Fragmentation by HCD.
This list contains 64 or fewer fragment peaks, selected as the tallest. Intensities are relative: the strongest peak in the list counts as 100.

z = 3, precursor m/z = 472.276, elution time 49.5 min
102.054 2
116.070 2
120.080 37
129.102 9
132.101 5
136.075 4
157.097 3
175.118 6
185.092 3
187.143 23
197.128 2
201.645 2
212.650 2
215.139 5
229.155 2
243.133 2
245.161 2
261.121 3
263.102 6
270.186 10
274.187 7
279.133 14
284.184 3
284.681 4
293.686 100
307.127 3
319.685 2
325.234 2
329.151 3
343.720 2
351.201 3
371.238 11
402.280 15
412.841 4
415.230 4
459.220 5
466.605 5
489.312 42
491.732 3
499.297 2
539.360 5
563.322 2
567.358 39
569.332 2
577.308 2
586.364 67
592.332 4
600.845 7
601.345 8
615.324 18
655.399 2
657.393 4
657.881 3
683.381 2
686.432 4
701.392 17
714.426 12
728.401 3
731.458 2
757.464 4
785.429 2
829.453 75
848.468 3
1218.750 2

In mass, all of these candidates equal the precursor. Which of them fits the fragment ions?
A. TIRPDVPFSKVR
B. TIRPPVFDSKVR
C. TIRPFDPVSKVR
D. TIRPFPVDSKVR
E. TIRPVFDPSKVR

E (TIRPVFDPSKVR).

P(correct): 0.99
Marked peaks: 293.686 = y5++, 829.453 = b7, 586.364 = y5, 489.312 = y4, 567.358 = b5, 120.080 = Imm-F, 187.143 = a2, 701.392 = y6, 402.280 = y3, 714.426 = b6, 371.238 = b3, 601.345 = y10++ isotope, 600.845 = y10++, 274.187 = y2, 263.102 = int. FD, 175.118 = y1, 466.605 = precursor-NH3+++, 539.360 = a5, 215.139 = b2, 459.220 = int. PVFD, 415.230 = b7++, 284.681 = y5-H2O++, 657.393 = y11++, 592.332 = y10-NH3++, 686.432 = a6, 351.201 = y6++, 185.092 = int. PS, 157.097 = int. PS-CO, 848.468 = y7, 284.184 = b5++, 197.128 = b2-H2O, 245.161 = y4++, 569.332 = y5-NH3, 683.381 = y6-H2O, 201.645 = y3++